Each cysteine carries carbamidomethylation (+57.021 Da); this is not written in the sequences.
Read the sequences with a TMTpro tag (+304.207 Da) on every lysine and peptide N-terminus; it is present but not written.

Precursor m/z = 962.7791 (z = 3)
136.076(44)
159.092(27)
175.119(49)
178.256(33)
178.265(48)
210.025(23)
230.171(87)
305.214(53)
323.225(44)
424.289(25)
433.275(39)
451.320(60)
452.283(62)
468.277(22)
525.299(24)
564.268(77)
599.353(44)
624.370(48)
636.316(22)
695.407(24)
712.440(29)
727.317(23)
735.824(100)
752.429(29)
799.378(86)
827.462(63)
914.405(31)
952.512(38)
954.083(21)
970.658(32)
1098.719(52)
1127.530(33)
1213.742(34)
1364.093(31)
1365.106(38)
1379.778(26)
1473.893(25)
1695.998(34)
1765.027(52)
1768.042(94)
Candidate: YGVAGAEYWDNNDGRDYSLTCR (prob. 99%)
Modifications: only the fixed ones; Elemental formula: C118[13C]7H181N33[15N]2O42S; Calculated monoisotopic mass: 2885.3000 Da; Precursor mass error: +5.4 ppm; Bonds covered: 12 of 21; From protein: Protein phosphatase 1 regulatory subunit (Ppp1r3d, A2AJW4); Measured neutral mass: 2885.315 Da
Matched peaks:
ion	m/z
y1+	175.119
y5+	636.316
y6+	799.378
y7+	914.405
y9+	1127.530
y9++	564.268
y12++	735.824
b1+	468.277
b2+	525.299
b3+	624.370
b4+	695.407
b5+	752.429
b7+	952.512
y12-NH3++	727.317
immonium Y	136.076
immonium W	159.092
cleaved tag	305.214

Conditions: The sample comes from Mus musculus. Recorded for this sample: material: heart. Digestion enzyme: trypsin. Mass spectrometer Orbitrap Fusion Lumos, fragmentation HCD.